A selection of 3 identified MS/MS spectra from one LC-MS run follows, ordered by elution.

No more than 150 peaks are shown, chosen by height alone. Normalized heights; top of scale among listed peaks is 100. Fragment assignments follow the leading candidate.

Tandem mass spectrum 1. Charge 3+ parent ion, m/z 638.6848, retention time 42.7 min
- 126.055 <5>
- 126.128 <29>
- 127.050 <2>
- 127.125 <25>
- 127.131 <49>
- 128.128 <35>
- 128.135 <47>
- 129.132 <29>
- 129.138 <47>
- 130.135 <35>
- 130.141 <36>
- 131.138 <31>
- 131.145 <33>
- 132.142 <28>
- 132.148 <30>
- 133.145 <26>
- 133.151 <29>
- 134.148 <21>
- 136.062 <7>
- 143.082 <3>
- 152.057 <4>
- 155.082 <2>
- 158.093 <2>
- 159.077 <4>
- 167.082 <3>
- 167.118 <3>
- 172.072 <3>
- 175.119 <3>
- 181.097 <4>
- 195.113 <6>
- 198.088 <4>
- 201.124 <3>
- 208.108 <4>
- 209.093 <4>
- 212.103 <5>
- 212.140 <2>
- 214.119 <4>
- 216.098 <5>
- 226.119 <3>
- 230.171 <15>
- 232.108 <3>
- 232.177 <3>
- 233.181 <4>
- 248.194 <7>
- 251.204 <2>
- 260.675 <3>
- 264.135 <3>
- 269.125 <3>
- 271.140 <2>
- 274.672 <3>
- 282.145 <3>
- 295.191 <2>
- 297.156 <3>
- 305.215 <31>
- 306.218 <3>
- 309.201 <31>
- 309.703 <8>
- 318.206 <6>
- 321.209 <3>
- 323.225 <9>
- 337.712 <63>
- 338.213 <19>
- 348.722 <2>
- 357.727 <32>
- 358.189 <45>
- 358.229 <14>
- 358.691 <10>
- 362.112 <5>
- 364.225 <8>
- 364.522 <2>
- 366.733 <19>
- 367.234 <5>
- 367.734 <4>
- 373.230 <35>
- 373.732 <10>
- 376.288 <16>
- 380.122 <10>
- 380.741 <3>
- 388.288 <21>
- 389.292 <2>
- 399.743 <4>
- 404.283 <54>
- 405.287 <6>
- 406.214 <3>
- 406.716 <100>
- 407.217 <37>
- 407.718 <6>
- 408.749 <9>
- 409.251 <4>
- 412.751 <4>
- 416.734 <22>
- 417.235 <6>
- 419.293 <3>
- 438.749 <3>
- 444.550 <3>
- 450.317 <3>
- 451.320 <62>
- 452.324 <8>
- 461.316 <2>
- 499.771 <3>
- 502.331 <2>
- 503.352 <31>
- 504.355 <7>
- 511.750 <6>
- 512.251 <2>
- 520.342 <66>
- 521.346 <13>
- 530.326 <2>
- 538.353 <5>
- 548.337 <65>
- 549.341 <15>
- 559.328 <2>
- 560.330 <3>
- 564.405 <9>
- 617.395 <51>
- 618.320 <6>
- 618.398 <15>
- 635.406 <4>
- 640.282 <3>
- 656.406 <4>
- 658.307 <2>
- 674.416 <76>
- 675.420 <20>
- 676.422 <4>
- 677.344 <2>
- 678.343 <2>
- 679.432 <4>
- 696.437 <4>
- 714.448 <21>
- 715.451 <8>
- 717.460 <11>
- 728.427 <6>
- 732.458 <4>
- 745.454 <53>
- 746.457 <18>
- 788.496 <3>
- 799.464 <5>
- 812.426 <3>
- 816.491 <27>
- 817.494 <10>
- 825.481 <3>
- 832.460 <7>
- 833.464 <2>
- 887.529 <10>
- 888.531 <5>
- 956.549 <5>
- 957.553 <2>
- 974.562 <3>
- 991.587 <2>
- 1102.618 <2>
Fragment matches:
  126.13 reporter
  127.13 reporter
  127.13 reporter
  128.13 reporter
  128.14 reporter
  129.13 reporter
  129.14 reporter
  130.14 reporter
  130.14 reporter
  131.14 reporter
  131.15 reporter
  132.14 reporter
  132.15 reporter
  133.15 reporter
  133.15 reporter
  134.15 reporter
  143.08 int(AA)
  159.08 int(AS)
  167.12 int(PP-CO)
  172.07 int(NG)
  195.11 int(PP)
  198.09 int(SQ-H2O)
  214.12 int(VN)
  216.10 int(SQ)
  226.12 int(QP)
  260.68 y2-H3PO4(2+)
  271.14 int(VNG)
  305.22 whole tag
  306.22 whole tag M+1
  309.20 y3-H3PO4(2+)
  309.70 y3-H3PO4(2+) M+1
  357.73 y4-H3PO4(2+)
  358.19 y3(2+)
  358.23 y4-H3PO4(2+) M+1
  358.69 y3(2+) M+1
  362.11 int(PPS(ph))
  376.29 a1
  404.28 b1
  405.29 b1 M+1
  406.72 y4(2+)
  407.22 y4(2+) M+1
  407.72 y4(2+) M+2
  451.32 y1
  452.32 y1 M+1
  503.35 b2
  504.36 b2 M+1
  520.34 y2-H3PO4
  521.35 y2-H3PO4 M+1
  617.40 b3
  618.32 y2
  618.40 b3 M+1
  656.41 b4-H2O
  674.42 b4
  675.42 b4 M+1
  676.42 b4 M+2
  714.45 y4-H3PO4
  715.45 y4-H3PO4 M+1
  717.46 a5
  728.43 b5-NH3
  745.45 b5
  746.46 b5 M+1
  788.50 a6
  799.46 b6-NH3
  812.43 y4
  816.49 b6
  817.49 b6 M+1
  887.53 b7
  888.53 b7 M+1
  956.55 b8-H2O
  957.55 b8-H2O M+1
  974.56 b8
  1102.62 b9
Suggested sequence: (tmtpro)-VVNGAAASQPPS(ph)K(tmtpro) [0.95] / (tmtpro)-VVNGAAAS(ph)QPPSK(tmtpro) [0.05]

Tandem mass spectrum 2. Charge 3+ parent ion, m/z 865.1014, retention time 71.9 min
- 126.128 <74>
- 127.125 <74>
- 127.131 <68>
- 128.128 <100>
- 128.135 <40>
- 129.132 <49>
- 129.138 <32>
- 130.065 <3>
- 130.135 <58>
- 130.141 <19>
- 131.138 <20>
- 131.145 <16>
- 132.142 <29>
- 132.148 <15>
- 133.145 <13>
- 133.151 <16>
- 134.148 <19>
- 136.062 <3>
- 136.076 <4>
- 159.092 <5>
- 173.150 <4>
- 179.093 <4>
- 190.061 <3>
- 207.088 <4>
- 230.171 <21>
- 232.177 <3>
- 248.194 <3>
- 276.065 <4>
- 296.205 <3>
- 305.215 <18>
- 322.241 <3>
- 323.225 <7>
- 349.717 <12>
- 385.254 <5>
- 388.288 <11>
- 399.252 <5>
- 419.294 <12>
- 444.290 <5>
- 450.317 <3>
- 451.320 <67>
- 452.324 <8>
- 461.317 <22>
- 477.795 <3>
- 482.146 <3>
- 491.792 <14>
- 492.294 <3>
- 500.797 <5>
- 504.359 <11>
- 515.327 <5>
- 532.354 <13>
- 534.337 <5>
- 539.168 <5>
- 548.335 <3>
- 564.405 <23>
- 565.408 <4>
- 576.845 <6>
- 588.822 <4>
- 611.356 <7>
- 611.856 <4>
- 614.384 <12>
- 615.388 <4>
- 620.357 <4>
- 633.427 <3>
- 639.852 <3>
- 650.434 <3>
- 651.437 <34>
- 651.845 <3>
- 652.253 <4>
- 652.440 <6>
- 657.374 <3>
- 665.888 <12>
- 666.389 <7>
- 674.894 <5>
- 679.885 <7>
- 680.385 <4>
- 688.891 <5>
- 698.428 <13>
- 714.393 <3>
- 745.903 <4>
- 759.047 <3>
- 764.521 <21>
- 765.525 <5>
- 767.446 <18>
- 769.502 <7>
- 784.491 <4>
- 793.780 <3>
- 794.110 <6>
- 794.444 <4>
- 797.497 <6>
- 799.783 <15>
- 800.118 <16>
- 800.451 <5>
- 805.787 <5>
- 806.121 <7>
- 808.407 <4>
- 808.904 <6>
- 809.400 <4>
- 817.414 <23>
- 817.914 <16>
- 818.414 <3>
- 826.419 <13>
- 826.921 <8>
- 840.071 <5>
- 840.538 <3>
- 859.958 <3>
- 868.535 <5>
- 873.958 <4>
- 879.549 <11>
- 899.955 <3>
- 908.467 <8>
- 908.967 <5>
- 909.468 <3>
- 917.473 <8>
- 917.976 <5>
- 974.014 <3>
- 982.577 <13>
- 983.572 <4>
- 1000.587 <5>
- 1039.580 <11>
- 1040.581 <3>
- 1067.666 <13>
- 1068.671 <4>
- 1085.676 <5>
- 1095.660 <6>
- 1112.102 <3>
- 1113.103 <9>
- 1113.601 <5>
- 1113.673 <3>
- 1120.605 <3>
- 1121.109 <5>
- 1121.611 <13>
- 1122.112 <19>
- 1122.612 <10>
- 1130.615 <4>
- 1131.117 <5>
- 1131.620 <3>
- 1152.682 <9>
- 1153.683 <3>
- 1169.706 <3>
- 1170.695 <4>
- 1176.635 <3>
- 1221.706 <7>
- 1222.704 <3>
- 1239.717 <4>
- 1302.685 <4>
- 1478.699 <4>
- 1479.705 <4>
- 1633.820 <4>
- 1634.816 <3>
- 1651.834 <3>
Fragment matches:
  126.13 reporter
  127.13 reporter
  127.13 reporter
  128.13 reporter
  128.14 reporter
  129.13 reporter
  129.14 reporter
  130.14 reporter
  130.14 reporter
  131.14 reporter
  131.15 reporter
  132.14 reporter
  132.15 reporter
  133.15 reporter
  133.15 reporter
  134.15 reporter
  276.07 int(C(cam)D)
  305.22 whole tag
  349.72 b4-H3PO4(2+)
  399.25 b5-H3PO4(2+)
  451.32 y1
  452.32 y1 M+1
  461.32 b1
  491.79 b7-H3PO4(2+)
  492.29 b7-H3PO4(2+) M+1
  504.36 a2
  515.33 b2-NH3
  532.35 b2
  548.34 b8-H3PO4(2+)
  564.41 y2
  565.41 y2 M+1
  576.85 b9-H3PO4(2+)
  588.82 y7(2+)
  633.43 y3-H2O
  651.44 y3
  651.85 y9-H3PO4(2+)
  652.44 y3 M+1
  698.43 b4-H3PO4
  764.52 y4
  765.53 y4 M+1
  797.50 b5-H3PO4
  868.54 b6-H3PO4
  879.55 y5
  982.58 b7-H3PO4
  983.57 b7-H3PO4 M+1
  1039.58 y6
  1040.58 y6 M+1
  1095.66 b8-H3PO4
  1152.68 b9-H3PO4
  1153.68 b9-H3PO4 M+1
  1176.64 y7
  1302.69 y9-H3PO4
Suggested sequence: (tmtpro)-RAPS(ph)VANIGS(ph)HC(cam)DLSLK(tmtpro) [0.98]

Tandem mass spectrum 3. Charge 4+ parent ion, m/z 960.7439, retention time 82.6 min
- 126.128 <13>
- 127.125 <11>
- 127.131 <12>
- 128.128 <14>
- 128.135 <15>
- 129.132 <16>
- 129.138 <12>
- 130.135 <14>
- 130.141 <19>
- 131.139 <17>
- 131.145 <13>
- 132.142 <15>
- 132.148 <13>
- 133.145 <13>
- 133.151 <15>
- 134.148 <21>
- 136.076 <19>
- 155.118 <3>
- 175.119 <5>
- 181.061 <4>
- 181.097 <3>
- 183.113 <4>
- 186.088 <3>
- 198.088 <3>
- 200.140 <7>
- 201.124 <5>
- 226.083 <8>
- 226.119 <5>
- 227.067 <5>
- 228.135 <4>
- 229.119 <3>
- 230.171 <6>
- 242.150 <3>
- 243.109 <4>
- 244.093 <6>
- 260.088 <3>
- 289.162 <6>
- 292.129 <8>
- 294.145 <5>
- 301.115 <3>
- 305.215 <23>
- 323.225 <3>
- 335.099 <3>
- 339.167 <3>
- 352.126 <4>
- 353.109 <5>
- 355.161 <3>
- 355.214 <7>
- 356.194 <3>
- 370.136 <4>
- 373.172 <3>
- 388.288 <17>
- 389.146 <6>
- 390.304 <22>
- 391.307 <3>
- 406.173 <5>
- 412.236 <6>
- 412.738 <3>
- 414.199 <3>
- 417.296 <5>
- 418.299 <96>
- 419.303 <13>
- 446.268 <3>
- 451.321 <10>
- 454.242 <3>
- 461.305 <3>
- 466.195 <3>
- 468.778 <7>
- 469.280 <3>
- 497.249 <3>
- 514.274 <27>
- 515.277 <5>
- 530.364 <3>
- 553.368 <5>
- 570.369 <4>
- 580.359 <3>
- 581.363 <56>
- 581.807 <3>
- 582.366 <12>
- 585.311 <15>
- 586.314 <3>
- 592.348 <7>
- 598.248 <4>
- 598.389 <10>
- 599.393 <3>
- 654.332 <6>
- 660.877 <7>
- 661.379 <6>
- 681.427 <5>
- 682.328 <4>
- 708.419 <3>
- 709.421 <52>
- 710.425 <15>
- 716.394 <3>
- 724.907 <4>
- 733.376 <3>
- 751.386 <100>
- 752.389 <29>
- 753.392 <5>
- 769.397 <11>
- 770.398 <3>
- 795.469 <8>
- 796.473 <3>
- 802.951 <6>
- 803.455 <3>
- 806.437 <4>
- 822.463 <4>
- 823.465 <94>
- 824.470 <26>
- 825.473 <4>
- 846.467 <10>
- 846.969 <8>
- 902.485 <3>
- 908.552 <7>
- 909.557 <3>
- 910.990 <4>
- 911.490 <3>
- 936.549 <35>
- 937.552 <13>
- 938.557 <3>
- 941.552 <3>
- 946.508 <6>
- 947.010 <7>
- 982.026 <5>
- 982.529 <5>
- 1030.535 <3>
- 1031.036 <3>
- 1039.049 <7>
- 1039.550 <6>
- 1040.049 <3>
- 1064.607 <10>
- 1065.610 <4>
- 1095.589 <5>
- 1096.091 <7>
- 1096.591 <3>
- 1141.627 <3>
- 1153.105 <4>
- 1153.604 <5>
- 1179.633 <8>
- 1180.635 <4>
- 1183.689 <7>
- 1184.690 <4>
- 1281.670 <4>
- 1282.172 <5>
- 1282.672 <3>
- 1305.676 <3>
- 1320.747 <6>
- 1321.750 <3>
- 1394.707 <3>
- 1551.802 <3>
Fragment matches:
  126.13 reporter
  127.13 reporter
  127.13 reporter
  128.13 reporter
  128.14 reporter
  129.13 reporter
  129.14 reporter
  130.14 reporter
  130.14 reporter
  131.14 reporter
  131.15 reporter
  132.14 reporter
  132.15 reporter
  133.15 reporter
  133.15 reporter
  134.15 reporter
  136.08 imm. Y
  175.12 y1
  183.11 int(SL-H2O)
  186.09 int(NA)
  200.14 int(NI-CO)
  201.12 int(SL)
  226.12 int(PQ)
  228.14 int(NI)
  229.12 int(LD)
  242.15 int(IQ)
  243.11 int(QN)
  244.09 int(QD)
  260.09 int(DGS)
  289.16 y3
  292.13 int(YQ)
  301.12 int(QDG)
  305.22 whole tag
  356.19 int(QNI)
  373.17 int(DGSL)
  390.30 a1
  391.31 a1 M+1
  406.17 int(YQN)
  414.20 int(IQDG)
  418.30 b1
  419.30 b1 M+1
  497.25 y5-NH3
  514.27 y5
  515.28 y5 M+1
  530.36 int(K(tmtpro)P)
  553.37 a2
  570.37 int(HK(tmtpro))
  581.36 b2
  582.37 b2 M+1
  585.31 y6
  586.31 y6 M+1
  592.35 y9-H3PO4(2+)
  654.33 y7-H3PO4
  660.88 y10-H3PO4(2+)
  661.38 y10-H3PO4(2+) M+1
  681.43 a3
  709.42 b3
  710.43 b3 M+1
  724.91 y11-H3PO4(2+)
  751.39 y8-H3PO4
  752.39 y8-H3PO4 M+1
  753.39 y8-H3PO4 M+2
  795.47 a4
  796.47 a4 M+1
  802.95 y13-H3PO4(2+)
  803.46 y13-H3PO4(2+) M+1
  806.44 b4-NH3
  823.47 b4
  824.47 b4 M+1
  825.47 b4 M+2
  846.47 y14-H3PO4(2+)
  846.97 y14-H3PO4(2+) M+1
  908.55 a5
  909.56 a5 M+1
  910.99 y15-H3PO4(2+)
  911.49 y15-H3PO4(2+) M+1
  936.55 b5
  937.55 b5 M+1
  938.56 b5 M+2
  946.51 y16-H3PO4(2+)
  947.01 y16-H3PO4(2+) M+1
  982.03 y17-H3PO4(2+)
  982.53 y17-H3PO4(2+) M+1
  1039.05 y18-H3PO4(2+)
  1039.55 y18-H3PO4(2+) M+1
  1040.05 y18-H3PO4(2+) M+2
  1064.61 b6
  1065.61 b6 M+1
  1095.59 y19-H3PO4(2+)
  1096.09 y19-H3PO4(2+) M+1
  1096.59 y19-H3PO4(2+) M+2
  1153.11 y20-H3PO4(2+)
  1153.60 y20-H3PO4(2+) M+1
  1179.63 b7
  1180.64 b7 M+1
  1183.69 y9-H3PO4
  1184.69 y9-H3PO4 M+1
  1281.67 y9
  1282.67 y9 M+1
  1305.68 b9-H2O
  1320.75 y10-H3PO4
  1321.75 y10-H3PO4 M+1
  1551.80 b11
Suggested sequence: (tmtpro)-IYQNIQDGSLDLNAAESGVQHK(tmtpro)PS(ph)APQGGR picked at isotope +1 [0.90]

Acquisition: This one is from Mus musculus. The study looks for mechanisms of therapeutic escape in CRLF2-rearranged Ph-like acute lymphoblastic leukemia patient-derived xenografts treated in vivo with the JAK inhibitor ruxolitinib. Leukemia cells harvested at five treatment timepoints from two xenograft models were combined in one TMT16 phosphoproteomics pool. The pool was fractionated, and each run is one fraction. Recorded for this sample: run type: fraction series; material: leukemia cells from xenograft; health: CRLF2-rearranged Ph-like B-cell acute lymphoblastic leukemia; treatment: ruxolitinib in vivo; extract: TiO2 phosphopeptide enrichment; mixed channels: ruxolitinib 0, 3, 7, 28, 56 days in two xenograft models; fraction: 3. Proteins were cut into peptides with trypsin. Measured on Q Exactive HF (HCD).